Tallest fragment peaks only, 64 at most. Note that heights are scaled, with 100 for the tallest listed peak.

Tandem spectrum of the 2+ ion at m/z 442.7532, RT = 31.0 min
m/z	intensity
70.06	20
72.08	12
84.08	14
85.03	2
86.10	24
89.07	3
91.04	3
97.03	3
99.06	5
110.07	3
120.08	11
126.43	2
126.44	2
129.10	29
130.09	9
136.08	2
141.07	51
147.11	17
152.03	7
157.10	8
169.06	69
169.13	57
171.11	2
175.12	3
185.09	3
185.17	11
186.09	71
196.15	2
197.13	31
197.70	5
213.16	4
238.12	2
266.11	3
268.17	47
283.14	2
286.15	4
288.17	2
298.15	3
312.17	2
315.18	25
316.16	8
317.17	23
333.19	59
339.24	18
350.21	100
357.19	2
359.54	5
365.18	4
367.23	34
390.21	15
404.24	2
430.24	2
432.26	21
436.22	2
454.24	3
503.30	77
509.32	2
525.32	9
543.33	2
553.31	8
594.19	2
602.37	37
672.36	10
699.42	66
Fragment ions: 147.11 = y(1) +K | 333.19 = y(2) +W | 432.26 = y(3) +V | 503.30 = y(4) +A | 602.37 = y(5) +V | 699.42 = y(6) +P | 350.21 = y(6)^2 | 186.09 = b(2) +AN | 283.14 = b(3) +P | 129.10 = y(1)-18 | 130.09 = y(1)-17 | 315.18 = y(2)-18 | 316.16 = y(2)-17 | 169.06 = b(2)-17 | 266.11 = b(3)-17 | 365.18 = b(4)-17 | 436.22 = b(5)-17 | 169.13 = internal PV-28 | 171.11 = internal VA | 197.13 = internal PV | 268.17 = internal PVA | 286.15 = internal VW | 367.23 = internal PVAV | 553.31 = internal PVAVW | 72.08 = immonium V | 84.08 = immonium K-17
Possible peptides:
* ANPVAVWK [99%]
Intensity explained: 74%; Bond coverage: 6 of 7; Protein: Catabolite repression protein creC (SMACR_06134, A0A8S8ZIB5); Stretches of unproven order: A1-N2

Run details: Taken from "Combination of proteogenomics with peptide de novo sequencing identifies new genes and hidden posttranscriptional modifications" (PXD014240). This sample is of Sordaria macrospora origin. Experimental condition: strain: R19027 (wild type); genotype: wild type; genome: PRJNA391581; material: mycelium; time: 7 days; medium: BMM liquid medium; method: trypsin digestion, pH 8. Digested with trypsin.